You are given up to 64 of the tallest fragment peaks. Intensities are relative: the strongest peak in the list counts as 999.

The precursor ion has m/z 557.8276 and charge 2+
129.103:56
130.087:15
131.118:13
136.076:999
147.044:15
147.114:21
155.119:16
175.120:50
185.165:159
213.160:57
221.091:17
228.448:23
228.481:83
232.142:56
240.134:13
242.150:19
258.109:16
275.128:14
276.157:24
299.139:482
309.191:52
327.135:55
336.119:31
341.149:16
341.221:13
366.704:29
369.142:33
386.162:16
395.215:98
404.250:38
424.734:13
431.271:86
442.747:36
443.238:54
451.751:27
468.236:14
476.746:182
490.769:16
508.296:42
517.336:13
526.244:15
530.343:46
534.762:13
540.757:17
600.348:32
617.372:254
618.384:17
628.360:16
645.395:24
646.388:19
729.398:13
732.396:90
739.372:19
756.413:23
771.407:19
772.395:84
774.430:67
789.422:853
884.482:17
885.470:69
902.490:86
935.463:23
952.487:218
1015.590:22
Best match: VLQEQIKEK
How sure: 0.99
PTMs: none
Molecular formula: C49H87N13O16
Calculated mass: 1113.6394 Da
Mass error: +1.1 ppm
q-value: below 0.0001
Residues whose order the peaks leave open: none
Fragment matches: 185.165 is a2, 902.490 is y7, 885.470 is y7-NH3, 774.430 is y6, 213.160 is b2, 129.103 is y1-H2O, 443.238 is y7-NH3 2+, 508.296 is y8 2+, 404.250 is y3, 442.747 is y7-H2O 2+, 451.751 is y7 2+, 276.157 is y2, 645.395 is y5, 756.413 is y6-H2O, 1015.590 is y8, 147.114 is y1, 884.482 is y7-H2O, 628.360 is y5-NH3, 130.087 is y1-NH3, 341.221 is b3, 517.336 is y4

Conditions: The sample derives from Homo sapiens. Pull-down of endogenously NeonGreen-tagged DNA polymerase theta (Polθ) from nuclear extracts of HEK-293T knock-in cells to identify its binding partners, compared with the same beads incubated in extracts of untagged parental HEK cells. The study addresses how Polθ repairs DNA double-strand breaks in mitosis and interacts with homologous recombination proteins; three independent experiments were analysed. Protease for the digest: trypsin. Precursors were fragmented using HCD; instrument: Orbitrap Exploris 480.